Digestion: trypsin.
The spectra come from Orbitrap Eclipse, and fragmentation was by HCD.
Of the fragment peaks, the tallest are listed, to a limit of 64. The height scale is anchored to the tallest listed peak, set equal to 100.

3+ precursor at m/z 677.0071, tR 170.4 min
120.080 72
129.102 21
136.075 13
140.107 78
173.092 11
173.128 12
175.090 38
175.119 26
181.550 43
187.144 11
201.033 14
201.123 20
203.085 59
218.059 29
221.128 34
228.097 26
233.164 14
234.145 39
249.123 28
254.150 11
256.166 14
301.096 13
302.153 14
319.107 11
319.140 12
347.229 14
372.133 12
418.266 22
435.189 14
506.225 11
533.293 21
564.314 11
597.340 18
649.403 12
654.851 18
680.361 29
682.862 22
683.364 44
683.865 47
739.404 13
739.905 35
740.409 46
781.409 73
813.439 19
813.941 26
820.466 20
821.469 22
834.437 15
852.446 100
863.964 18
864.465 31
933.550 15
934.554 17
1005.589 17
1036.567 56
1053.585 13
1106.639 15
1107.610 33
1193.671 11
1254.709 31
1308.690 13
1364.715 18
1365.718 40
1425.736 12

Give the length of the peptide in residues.
It contains 19 residues.

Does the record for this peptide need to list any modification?
Yep: carbamidomethylation on C2 and propionylation on K11.

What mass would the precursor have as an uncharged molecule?
In daltons, 2027.999, from (m/z − 1.00728) × 3.

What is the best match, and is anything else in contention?
GC[Carbamidomethyl]TATLGNFAK[Propionyl]ATFDAISK (confidence 90%)

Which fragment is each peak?
Imm-F at 120.080, y1-H2O at 129.102, y4-NH3^2 at 201.123, b2 at 218.059, y2 at 234.145, b3-H2O at 301.096, b3 at 319.107, internal GNF at 319.140, y3 at 347.229, b4-H2O at 372.133, y4 at 418.266, internal ATFD at 435.189, y5 at 533.293, y6 at 680.361, y7 at 781.409, y8-H2O at 834.437, y8 at 852.446, y9 at 1036.567, y10 at 1107.610, y13 at 1425.736

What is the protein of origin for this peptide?
Small ribosomal subunit protein uS5 (RPS2, P15880, Homo sapiens), residues 228 to 246.

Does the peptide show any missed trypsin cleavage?
Missed cleavages: none.

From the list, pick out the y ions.
y2, y3, y4, y5, y6, y7, y8, y9, y10 and y13.

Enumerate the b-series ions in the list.
b2 and b3.